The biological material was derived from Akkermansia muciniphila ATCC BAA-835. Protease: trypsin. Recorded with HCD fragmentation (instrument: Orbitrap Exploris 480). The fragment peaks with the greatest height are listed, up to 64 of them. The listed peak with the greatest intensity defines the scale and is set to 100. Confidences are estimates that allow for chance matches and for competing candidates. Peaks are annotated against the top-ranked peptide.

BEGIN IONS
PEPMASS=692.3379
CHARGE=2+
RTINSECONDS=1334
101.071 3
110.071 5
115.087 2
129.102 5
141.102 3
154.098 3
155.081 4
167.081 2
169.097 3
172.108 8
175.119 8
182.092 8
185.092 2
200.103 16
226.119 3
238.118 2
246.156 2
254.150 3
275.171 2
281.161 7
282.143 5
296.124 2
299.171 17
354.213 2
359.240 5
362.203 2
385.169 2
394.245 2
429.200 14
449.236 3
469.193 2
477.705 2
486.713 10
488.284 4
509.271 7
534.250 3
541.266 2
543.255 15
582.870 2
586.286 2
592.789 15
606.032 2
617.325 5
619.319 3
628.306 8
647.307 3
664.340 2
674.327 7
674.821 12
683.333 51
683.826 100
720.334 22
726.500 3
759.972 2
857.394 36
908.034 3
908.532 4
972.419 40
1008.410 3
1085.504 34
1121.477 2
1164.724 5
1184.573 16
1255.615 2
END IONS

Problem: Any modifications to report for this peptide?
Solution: No, none.

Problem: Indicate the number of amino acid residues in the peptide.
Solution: Peptide length = 12 residues.

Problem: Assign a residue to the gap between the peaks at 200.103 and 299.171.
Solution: The peaks are 99.068 apart, matching valine (V) with residue mass 99.068.

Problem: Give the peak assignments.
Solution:
y1	175.119
y2	246.156
y3	359.240
y4	488.284
y5	617.325
y6	720.334
y7	857.394
y7++	429.200
y8	972.419
y8++	486.713
y9	1085.504
y9++	543.255
y10	1184.573
y10++	592.789
y11	1255.615
y11++	628.306
b2	200.103
b3	299.171
b6	664.340
y8-H2O++	477.705
y9-H2O++	534.250
b2-H2O	182.092
b3-H2O	281.161
b3-NH3	282.143
b4-H2O	394.245
b5-H2O	509.271
b9-NH3	1008.410
a1	101.071
a2	172.108
precursor-H2O++	683.333
precursor-NH3++	683.826
Imm-H	110.071

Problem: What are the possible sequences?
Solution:
1. QAVLDHCEELAR (firm)

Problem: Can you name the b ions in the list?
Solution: b2, b3 and b6.